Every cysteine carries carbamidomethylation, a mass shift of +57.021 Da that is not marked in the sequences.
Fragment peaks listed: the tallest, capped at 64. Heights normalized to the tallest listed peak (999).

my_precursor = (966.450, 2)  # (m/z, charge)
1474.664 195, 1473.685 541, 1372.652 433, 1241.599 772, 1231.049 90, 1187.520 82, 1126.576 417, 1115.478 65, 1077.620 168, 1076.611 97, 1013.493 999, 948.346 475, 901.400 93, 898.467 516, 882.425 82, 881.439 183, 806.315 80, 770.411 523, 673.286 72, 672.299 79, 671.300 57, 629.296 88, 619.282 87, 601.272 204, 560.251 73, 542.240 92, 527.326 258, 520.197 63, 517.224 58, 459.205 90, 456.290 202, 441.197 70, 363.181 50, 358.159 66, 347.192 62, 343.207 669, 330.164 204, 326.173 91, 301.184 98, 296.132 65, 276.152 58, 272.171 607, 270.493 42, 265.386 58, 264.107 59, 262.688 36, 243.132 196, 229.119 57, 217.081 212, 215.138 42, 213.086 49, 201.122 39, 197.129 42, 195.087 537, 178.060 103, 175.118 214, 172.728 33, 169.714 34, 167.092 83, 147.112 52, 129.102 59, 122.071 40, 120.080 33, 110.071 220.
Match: TDLETMDLDQGGEALAPR
How sure: 99%
Could also be: none found
Chemical formula: C79H130N22O32S
Theoretical neutral mass: 1930.8942 Da
Backbone bonds with an ion: 14 of 17
From protein: U5 small nuclear ribonucleoprotein 200 kDa helicase (SNRNP200, O75643)
Taxon: Homo sapiens
Observed mass: 1930.885 Da
Residues whose order the peaks leave open: T1-D2, G11-E13
Labelled peaks: y1 = 175.118, y2 = 272.171, y3 = 343.207, y4 = 456.290, y5 = 527.326, y8 = 770.411, y9 = 898.467, y10 = 1013.493, y11 = 1126.576, y12 = 1241.599, y13 = 1372.652, y14 = 1473.685, b2 = 217.081, b3 = 330.164, b4 = 459.205, b5 = 560.251, b7 = 806.315, y9-NH3 = 881.439, b4-H2O = 441.197, b5-H2O = 542.240, b6-H2O = 673.286, b8-H2O = 901.400, internal LE-CO = 215.138, internal LE = 243.132, internal DLE = 358.159

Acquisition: Taxon: Homo sapiens. Fragmentation type: HCD.